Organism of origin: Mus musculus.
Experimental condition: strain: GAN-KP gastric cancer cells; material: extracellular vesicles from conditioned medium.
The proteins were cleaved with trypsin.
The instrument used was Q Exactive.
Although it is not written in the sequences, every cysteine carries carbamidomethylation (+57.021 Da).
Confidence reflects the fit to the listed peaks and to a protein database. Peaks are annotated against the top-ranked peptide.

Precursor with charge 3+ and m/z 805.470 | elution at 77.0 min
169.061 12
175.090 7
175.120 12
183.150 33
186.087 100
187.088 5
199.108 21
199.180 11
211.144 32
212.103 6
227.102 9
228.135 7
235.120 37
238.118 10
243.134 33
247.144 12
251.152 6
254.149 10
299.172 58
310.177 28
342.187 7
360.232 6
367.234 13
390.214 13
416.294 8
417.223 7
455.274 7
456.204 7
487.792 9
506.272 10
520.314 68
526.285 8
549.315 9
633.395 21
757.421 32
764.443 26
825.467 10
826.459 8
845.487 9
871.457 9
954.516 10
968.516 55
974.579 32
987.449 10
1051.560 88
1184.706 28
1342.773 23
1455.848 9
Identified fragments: 310.177 y2+, 520.314 y4+, 633.395 y5+, 764.443 y6+, 974.579 y8+, 487.792 y8++, 1184.706 y10+, 1342.773 y12+, 1455.848 y13+, 845.487 y15++, 186.087 b2+, 299.172 b3+, 169.061 b2-NH3+, 183.150 int PL-CO, 211.144 int PL, 228.135 int NL, 235.120 int PH, 243.134 int LE, 251.152 int HL, 342.187 int PIM, 506.272 int PHLSA
Call: ANLLEIAPHLSAPLPIMLPLYK (99%)
Formula: C115H188N26O28S | Share of listed intensity explained: 60% | Cleavages seen: 11 of 21 | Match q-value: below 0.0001 | Protein match: Glycerol-3-phosphate dehydrogenase, mitochondrial (Gpd2, Q64521) | Location: 145-166 | Species: Mus musculus | Measured neutral mass: 2413.388 Da | Stretches of unproven order: A1-N2, L4-A7, P8-H9, S11-A12, P13-L14, P15-I16, P19-L20, Y21-K22